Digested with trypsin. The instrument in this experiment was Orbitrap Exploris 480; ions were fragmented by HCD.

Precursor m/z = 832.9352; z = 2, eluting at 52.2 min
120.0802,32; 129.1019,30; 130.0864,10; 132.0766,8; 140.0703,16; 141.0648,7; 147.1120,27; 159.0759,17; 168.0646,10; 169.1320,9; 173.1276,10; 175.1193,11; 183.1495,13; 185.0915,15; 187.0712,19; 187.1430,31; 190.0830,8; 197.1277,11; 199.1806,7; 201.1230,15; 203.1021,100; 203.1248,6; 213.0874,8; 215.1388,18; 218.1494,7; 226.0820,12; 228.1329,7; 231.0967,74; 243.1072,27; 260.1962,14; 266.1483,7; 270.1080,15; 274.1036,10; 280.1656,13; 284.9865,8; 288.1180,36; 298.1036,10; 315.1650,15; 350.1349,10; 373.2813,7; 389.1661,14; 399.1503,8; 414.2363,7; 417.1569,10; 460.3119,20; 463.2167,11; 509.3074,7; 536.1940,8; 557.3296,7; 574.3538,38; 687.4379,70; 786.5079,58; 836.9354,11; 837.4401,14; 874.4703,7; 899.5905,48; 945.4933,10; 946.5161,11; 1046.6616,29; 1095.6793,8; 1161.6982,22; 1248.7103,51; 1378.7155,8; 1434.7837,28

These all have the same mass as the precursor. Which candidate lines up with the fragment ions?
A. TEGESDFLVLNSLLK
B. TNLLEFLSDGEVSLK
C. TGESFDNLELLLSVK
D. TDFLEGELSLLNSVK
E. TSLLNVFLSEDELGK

Selected: A, TEGESDFLVLNSLLK.

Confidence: 99%
Fragment assignments: 203.1021 a2+ | 231.0967 b2+ | 687.4379 y6+ | 786.5079 y7+ | 1248.7103 y11+ | 899.5905 y8+ | 574.3538 y5+ | 288.1180 b3+ | 120.0802 F immonium | 129.1019 y1-H2O+ | 1046.6616 y9+ | 1434.7837 y13+ | 147.1120 y1+ | 1161.6982 y10+ | 460.3119 y4+ | 187.0712 EG internal | 159.0759 EG-CO internal | 201.1230 SL internal | 270.1080 b3-H2O+ | 315.1650 LNS internal | 260.1962 y2+ | 389.1661 a4+ | 463.2167 SDFL internal | 130.0864 y1-NH3+ | 173.1276 SL-CO internal | 350.1349 SDF internal | 417.1569 b4+ | 274.1036 GES internal | 213.0874 b2-H2O+ | 399.1503 b4-H2O+ | 557.3296 y5-NH3+ | 373.2813 y3+ | 228.1329 LN internal | 414.2363 VLNS internal